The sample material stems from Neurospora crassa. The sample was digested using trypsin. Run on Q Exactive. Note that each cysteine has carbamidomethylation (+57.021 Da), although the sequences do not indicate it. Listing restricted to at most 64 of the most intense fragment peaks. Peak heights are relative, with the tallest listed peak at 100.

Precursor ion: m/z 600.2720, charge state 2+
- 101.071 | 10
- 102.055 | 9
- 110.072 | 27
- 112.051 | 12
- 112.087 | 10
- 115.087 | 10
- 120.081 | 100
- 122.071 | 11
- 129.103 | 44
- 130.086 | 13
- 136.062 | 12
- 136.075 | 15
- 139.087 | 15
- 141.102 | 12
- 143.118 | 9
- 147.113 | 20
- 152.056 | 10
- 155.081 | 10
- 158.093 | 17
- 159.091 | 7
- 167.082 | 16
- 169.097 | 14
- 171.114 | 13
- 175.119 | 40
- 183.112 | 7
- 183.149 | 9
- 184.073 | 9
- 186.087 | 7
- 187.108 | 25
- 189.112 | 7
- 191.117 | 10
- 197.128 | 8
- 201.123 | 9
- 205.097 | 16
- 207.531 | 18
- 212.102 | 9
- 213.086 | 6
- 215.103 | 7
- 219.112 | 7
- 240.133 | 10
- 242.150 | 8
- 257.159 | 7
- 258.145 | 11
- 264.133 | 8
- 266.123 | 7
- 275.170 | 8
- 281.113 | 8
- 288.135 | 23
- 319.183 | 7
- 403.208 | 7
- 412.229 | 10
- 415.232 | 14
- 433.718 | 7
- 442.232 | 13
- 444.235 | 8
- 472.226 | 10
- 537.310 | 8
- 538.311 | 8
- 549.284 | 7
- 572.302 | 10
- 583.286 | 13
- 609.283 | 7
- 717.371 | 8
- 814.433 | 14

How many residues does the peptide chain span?
Residue count: 10.

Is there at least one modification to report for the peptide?
Yes, specifically phosphorylation on S3.

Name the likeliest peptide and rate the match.
AFS[+79.9663]PPAHHQK
Certainty: near certain, 99%

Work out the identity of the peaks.
m/z 101.071: Q immonium
m/z 110.072: H immonium
m/z 120.081: F immonium
m/z 129.103: y1-18
m/z 130.086: y1-17
m/z 147.113: y1
m/z 191.117: a2
m/z 219.112: b2
m/z 257.159: y2-18
m/z 258.145: y2-17
m/z 275.170: y2
m/z 288.135: b3-98
m/z 403.208: internal-PPAH
m/z 412.229: y3
m/z 442.232: y8-98^2
m/z 549.284: y4
m/z 717.371: y6
m/z 814.433: y7